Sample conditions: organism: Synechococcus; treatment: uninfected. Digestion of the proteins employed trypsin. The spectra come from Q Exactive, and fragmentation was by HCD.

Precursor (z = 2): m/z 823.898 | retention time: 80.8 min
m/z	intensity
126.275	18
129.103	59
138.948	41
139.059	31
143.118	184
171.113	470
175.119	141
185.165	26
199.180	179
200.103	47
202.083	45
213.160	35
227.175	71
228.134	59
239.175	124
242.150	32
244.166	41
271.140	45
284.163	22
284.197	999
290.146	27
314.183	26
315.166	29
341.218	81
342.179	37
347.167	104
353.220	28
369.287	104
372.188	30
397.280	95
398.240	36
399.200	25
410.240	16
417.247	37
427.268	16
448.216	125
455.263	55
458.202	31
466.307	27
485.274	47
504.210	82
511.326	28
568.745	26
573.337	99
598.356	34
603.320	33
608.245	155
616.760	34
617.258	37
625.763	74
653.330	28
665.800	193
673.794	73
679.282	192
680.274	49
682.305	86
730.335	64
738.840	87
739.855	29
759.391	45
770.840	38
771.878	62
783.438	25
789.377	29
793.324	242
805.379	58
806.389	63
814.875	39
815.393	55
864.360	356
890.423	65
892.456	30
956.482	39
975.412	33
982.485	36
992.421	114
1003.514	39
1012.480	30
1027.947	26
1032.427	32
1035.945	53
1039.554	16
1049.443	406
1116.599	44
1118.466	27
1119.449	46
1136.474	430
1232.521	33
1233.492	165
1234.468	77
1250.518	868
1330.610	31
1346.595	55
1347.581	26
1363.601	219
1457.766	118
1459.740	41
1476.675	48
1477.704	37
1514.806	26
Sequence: AVLINSGQANAC[Carbamidomethyl]TGDR 0.99
Mods: carbamidomethylation on C12
Calculated mass: 1645.7842 Da
Share of listed intensity explained: 73%
Bond coverage: 14 of 15
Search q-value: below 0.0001
Residues the ladder does not order: A1-V2
Peak assignments:
143.118: a2
171.113: b2
175.119: y1
185.165: int VL-CO
199.180: int LI-CO
200.103: int QA
202.083: int NS
213.160: int VL
227.175: int LI
228.134: int IN
284.197: b3
290.146: y2
315.166: int INS
341.218: int LIN
347.167: y3
369.287: a4
372.188: int INSG
397.280: b4
448.216: y4
511.326: b5
568.745: y11^2
598.356: b6
608.245: y5
616.760: y12-H2O^2
617.258: y12-H2O^2 13C
625.763: y12^2
673.794: y13-NH3^2
679.282: y6
682.305: y13^2
730.335: y14-NH3^2
738.840: y14^2
783.438: b8
793.324: y7
815.393: p-NH3^2
864.360: y8
992.421: y9
1039.554: b11
1049.443: y10
1118.466: y11-H2O
1119.449: y11-NH3
1136.474: y11
1233.492: y12-NH3
1250.518: y12
1363.601: y13
1476.675: y14